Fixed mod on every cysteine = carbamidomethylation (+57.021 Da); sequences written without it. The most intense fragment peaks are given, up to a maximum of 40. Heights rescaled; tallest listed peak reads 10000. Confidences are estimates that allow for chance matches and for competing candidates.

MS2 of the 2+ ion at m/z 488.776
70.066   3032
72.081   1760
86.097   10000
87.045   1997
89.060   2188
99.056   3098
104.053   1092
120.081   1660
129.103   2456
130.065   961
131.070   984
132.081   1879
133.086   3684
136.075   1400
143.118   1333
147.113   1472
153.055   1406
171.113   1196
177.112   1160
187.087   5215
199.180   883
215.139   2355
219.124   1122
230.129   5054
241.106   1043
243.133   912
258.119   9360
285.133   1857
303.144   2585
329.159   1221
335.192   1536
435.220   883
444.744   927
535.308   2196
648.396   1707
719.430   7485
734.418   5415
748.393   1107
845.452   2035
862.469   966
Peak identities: y1 = 147.113; y3 = 335.192; y5 = 535.308; y6 = 648.396; y7 = 719.430; b2 = 258.119; b3 = 329.159; y1-H2O = 129.103; y8-NH3²⁺ = 444.744; a2 = 230.129; LT internal = 215.139; Imm-L/I = 86.097
First choice: AWAISLTSK
Est. probability: 0.99
Modified residues: none | Molecular formula: C45H73N11O13 | Calculated mass: 975.5389 Da

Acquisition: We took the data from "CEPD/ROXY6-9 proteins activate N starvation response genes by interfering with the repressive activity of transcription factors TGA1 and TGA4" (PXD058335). This sample is of Arabidopsis thaliana origin. Enzyme used for proteolysis: trypsin. Instrument: Q Exactive HF. The software merged each recognised isotope cluster into one peak at charge 1.